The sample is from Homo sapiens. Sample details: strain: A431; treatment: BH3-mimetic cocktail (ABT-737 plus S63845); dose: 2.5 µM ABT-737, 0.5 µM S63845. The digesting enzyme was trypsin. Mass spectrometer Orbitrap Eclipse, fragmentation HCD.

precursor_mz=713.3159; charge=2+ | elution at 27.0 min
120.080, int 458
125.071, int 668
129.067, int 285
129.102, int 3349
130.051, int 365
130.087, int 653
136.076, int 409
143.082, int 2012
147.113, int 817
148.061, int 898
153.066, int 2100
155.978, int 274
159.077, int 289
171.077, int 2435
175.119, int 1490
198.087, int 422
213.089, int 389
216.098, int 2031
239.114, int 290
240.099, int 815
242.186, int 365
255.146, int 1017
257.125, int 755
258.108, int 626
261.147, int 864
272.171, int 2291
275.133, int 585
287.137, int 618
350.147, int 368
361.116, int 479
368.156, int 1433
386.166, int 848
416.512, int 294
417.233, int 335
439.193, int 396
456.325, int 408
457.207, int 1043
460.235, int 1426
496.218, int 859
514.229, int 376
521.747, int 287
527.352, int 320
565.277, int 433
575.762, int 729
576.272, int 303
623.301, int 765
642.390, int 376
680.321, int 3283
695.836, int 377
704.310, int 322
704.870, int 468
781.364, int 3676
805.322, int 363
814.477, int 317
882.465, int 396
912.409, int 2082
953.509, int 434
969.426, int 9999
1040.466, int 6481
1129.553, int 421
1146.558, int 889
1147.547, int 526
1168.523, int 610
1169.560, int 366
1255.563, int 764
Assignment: (ac)-GASQAGMTGYGMPR - 80%
Neutral mass: 1424.617 Da
Peak annotations: y9 at 969.426, y10 at 1040.466, y7 at 781.364, y6 at 680.321, b2 at 171.077, y2 at 272.171, b2-H2O at 153.066, y8 at 912.409, internal SQ at 216.098, a2 at 143.082, y1 at 175.119, b4-H2O at 368.156, y4 at 460.235, b5 at 457.207, y2-NH3 at 255.146, b6-H2O at 496.218, b4 at 386.166, b3-H2O at 240.099, y5 at 623.301, y12 at 1255.563, internal QAG at 257.125, y11-H2O++ at 575.762, b3 at 258.108, internal ASQ at 287.137, y11 at 1168.523, internal SQ-H2O at 198.087, imm(Y) at 136.076, b5-H2O at 439.193, b6 at 514.229, p-H2O++ at 704.310, internal AS at 159.077, internal AG at 129.067